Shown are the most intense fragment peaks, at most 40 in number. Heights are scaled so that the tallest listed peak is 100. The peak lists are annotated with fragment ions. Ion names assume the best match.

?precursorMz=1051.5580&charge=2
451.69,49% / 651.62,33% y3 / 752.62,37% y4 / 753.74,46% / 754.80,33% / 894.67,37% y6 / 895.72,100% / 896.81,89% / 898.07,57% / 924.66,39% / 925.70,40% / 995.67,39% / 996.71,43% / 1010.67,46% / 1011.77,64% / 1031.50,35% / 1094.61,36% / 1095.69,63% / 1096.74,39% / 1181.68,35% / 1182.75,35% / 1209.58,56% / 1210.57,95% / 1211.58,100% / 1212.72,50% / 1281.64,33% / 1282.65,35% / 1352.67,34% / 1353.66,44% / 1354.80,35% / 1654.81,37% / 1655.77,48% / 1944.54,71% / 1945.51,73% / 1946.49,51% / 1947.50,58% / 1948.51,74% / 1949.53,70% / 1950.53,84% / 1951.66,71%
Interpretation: [TMTpro]-GETTTEAVDAATAEK[TMTpro] [90%]
PTMs: a TMTpro tag on the N-terminus and a TMTpro tag on K15
Elemental formula: C76[13C]14H150N18[15N]4O34
Calculated monoisotopic mass: 2101.1036 Da
Precursor mass error: -1.0 ppm
Intensity explained: 5%
Bonds covered: 3 of 14
Source protein: Immunoglobulin G-binding protein G (spg, P06654)
Protein positions: 240-254
Precursor neutral mass: 2101.101 Da
Order not shown by the fragments: G1-D9, A13-K15

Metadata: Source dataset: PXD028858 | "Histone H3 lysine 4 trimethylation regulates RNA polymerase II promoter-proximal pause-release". Derived from Mus musculus. Recorded for this sample: strain: E14 embryonic stem cells, DPY30-mAID; material: cells; extract: immunoprecipitate; mixed conditions: vehicle (DMSO) 0 h and auxin 8 h; anti-RNA polymerase II and IgG control pull-downs. The proteins underwent trypsin digestion. The instrument was Orbitrap Fusion Lumos, and the fragmentation method was CID. Fragment masses are of low resolution, good to about 0.5 m/z.